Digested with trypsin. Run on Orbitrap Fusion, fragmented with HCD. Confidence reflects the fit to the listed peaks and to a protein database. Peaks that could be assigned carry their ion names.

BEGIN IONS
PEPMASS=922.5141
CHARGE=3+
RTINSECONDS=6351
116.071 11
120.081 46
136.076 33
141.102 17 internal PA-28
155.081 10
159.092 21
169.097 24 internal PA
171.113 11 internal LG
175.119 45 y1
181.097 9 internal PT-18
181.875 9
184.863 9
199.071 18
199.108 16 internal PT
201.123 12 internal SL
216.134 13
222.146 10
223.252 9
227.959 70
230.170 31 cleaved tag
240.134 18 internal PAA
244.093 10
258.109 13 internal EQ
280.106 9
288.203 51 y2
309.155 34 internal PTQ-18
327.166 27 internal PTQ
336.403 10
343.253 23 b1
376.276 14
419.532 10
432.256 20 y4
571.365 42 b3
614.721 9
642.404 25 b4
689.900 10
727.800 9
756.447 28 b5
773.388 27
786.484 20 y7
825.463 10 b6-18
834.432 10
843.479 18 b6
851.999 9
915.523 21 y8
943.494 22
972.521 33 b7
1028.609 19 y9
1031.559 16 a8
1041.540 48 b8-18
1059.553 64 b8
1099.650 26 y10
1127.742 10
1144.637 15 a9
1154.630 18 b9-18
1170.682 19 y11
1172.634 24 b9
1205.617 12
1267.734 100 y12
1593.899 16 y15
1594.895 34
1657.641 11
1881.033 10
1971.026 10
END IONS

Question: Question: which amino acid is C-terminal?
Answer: R, that is, arginine.

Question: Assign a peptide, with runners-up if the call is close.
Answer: (+229.16)-LLDANSESLPTQPAAIEQLLGSLR
Confidence: 99%
Also possible: none

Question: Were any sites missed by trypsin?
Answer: There are none.

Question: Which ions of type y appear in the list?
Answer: y1, y2, y4, y7, y8, y9, y10, y11, y12 and y15.

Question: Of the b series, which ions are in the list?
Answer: b1, b3, b4, b5, b6, b7, b8 and b9.